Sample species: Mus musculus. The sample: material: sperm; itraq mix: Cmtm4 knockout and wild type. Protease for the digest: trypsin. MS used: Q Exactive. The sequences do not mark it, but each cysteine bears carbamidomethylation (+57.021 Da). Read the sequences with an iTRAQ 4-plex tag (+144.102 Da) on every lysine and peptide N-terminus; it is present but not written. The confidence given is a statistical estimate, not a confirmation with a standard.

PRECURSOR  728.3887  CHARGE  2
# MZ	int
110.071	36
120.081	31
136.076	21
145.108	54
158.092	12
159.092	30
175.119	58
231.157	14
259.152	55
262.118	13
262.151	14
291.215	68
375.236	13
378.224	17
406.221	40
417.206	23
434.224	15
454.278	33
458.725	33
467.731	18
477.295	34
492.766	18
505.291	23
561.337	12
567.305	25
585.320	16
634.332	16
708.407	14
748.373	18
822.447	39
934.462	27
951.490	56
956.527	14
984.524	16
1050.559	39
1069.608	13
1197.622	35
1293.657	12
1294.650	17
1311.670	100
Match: NFVENFSVISR
Certainty: almost certain
Molecular formula: C63[13C]3H102N17[15N]O19; Precursor mass error: -0.8 ppm; Protein: Elongator complex protein 2 (Elp2, Q91WG4); Taxon: Mus musculus; Order taken from the database: S7-V8
Labelled peaks:
Imm-F: 120.081
tag ion: 145.108
y1-17: 158.092
y1: 175.119
a1: 231.157
b1: 259.152
internal-NF: 262.118
y2: 262.151
y3: 375.236
a2: 378.224
b2: 406.221
y8-17^2: 467.731
a3: 477.295
b3: 505.291
y5: 561.337
b4: 634.332
y6: 708.407
b5: 748.373
y7: 822.447
y8-17: 934.462
y8: 951.490
y9: 1050.559
y10: 1197.622